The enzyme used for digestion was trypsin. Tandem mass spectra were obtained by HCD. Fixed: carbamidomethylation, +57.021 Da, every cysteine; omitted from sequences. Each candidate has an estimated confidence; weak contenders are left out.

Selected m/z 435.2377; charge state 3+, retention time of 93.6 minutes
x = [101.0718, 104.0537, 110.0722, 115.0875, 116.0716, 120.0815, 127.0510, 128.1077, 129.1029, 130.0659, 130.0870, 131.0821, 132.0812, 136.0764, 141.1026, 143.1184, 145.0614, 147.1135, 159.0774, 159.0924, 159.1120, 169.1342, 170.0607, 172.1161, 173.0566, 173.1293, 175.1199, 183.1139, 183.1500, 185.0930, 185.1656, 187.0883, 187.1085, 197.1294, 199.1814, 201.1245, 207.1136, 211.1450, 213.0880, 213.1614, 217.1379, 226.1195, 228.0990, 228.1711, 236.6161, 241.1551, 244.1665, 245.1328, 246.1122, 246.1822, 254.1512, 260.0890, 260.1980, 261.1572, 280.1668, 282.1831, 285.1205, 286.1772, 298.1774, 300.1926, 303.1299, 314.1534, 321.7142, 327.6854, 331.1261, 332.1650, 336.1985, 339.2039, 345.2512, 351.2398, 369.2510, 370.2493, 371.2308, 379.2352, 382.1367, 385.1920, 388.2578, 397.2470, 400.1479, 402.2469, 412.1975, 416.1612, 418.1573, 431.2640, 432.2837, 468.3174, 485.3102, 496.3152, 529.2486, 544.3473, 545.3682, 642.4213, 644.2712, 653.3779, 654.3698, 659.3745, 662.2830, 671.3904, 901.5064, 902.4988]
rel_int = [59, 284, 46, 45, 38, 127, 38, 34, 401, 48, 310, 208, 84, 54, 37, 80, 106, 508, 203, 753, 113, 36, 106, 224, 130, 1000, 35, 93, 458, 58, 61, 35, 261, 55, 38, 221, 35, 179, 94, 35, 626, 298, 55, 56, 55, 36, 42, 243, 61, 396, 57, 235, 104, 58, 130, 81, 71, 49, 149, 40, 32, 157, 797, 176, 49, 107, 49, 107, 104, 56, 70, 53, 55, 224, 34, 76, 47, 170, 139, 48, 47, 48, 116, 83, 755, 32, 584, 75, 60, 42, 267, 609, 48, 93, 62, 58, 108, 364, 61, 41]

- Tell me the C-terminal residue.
  Lysine, i.e. K.

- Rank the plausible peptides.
  MLSASGDPISVVK
Estimated confidence: very high, 99%
Close rivals: -

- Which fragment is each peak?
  {"immonium M": 104.0537, "int SG-H2O": 127.0510, "y1-H2O": 129.1029, "y1-NH3": 130.0870, "int SA-CO": 131.0821, "int SG": 145.0614, "y1": 147.1135, "int SA": 159.0774, "int SV-CO": 159.1120, "int GD": 173.0566, "y3^2": 173.1293, "int LS-H2O": 183.1139, "int PI-CO": 183.1500, "int DP-CO": 185.0930, "int SV": 187.1085, "int LS": 201.1245, "int PI": 211.1450, "int DP": 213.0880, "a2": 217.1379, "y2-H2O": 228.1711, "b2": 245.1328, "y2": 246.1822, "int SGD": 260.0890, "int PIS-H2O": 280.1668, "int ISV-H2O": 282.1831, "int SVV": 286.1772, "int PIS": 298.1774, "int ISV": 300.1926, "int SASG": 303.1299, "b3-H2O": 314.1534, "y6^2": 321.7142, "int ASGD": 331.1261, "b3": 332.1650, "y3": 345.2512, "b4-H2O": 385.1920, "int PISV": 397.2470, "y4": 432.2837, "int PISVV": 496.3152, "b6-H2O": 529.2486, "y5": 545.3682, "y6": 642.4213, "b7-H2O": 644.2712, "b7": 662.2830, "y9": 901.5064}

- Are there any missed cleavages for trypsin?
  Missed cleavages: none.

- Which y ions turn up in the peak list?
  y1, y2, y3, y4, y5, y6 and y9.

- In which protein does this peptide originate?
  Microsomal triglyceride transfer protein large subunit (MTTP, P55157), residues 717 to 729.

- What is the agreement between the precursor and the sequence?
  The theoretical value, m/z 435.2357, yields a relative error of +4.5 ppm.